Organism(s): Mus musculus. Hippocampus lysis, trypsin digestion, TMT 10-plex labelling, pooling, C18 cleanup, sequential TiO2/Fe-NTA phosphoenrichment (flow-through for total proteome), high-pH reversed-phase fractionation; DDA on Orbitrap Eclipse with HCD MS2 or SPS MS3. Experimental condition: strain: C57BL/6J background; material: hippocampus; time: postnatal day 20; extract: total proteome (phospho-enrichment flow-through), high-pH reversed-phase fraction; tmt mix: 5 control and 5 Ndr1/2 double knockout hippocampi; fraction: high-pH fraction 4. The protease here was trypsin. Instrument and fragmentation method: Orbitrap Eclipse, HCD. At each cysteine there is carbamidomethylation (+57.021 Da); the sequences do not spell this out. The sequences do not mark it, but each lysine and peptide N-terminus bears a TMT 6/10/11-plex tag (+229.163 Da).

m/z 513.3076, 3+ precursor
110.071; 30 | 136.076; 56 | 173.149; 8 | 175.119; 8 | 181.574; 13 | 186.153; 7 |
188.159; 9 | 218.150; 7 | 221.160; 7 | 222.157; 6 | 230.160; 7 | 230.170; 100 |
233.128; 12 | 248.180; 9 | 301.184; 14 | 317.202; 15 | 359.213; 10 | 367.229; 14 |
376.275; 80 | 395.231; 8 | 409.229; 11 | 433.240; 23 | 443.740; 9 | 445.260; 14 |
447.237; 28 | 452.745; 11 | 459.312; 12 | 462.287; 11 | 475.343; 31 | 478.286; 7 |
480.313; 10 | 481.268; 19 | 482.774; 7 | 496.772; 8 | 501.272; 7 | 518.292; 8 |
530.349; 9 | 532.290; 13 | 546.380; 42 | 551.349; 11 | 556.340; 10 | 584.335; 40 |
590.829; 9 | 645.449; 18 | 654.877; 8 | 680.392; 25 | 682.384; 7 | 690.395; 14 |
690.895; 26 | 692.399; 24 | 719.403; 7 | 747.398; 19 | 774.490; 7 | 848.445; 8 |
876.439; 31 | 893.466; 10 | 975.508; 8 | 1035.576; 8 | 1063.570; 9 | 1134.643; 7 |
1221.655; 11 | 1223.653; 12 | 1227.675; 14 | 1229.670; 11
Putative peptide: SQRYEVAVK
Posterior probability: 99%
Also possible: none
Elemental formula: C63[13C]8H118N16[15N]2O19
Theoretical neutral mass: 1536.9030 Da
Share of listed intensity explained: 52%
Cleavages seen: 8 of 8
Neutral mass: 1536.901 Da
Order not fixed by the main ion series: none
Matched peaks:
ion	m/z
intact tag	230.170
y1+	376.275
Imm-Y	136.076
y3+	546.380
b3-NH3+	584.335
y2+	475.343
b5-NH3+	876.439
b5++	447.237
b4-NH3+	747.398
y4+	645.449
b1+	317.202
b2+	445.260
b3++	301.184
b7++	532.290
b5+	893.466
b7+	1063.570
a7+	1035.576
b6++	496.772
b6-NH3+	975.508
y5+	774.490